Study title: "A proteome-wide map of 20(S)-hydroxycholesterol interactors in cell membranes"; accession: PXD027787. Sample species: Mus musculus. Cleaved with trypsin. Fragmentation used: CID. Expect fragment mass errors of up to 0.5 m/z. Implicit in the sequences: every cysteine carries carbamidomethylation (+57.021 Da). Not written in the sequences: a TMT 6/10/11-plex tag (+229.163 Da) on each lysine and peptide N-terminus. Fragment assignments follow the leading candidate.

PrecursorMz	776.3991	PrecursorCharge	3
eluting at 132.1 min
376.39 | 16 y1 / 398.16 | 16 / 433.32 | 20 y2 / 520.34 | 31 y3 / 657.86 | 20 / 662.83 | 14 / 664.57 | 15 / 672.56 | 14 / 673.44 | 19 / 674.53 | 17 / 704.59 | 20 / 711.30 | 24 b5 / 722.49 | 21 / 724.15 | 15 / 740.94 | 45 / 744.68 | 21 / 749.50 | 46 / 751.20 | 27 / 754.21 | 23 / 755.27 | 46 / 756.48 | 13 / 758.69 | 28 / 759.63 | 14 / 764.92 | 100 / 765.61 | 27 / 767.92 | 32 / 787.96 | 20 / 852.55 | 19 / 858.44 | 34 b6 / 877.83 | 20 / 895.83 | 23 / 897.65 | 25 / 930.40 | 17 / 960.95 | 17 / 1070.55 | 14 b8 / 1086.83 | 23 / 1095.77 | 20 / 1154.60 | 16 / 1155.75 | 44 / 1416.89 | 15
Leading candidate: LGPVDM[Oxidation]LVNCAGTSM[Oxidation]SGK (good)
Mods: oxidation on M6 and oxidation on M15; Calculated mass: 2326.1737 Da; Error: +0.8 ppm; Matched intensity: 14%; Bond coverage: 6 of 17; From protein: 3-ketodihydrosphingosine reductase (Kdsr, Q6GV12); Taxon: Mus musculus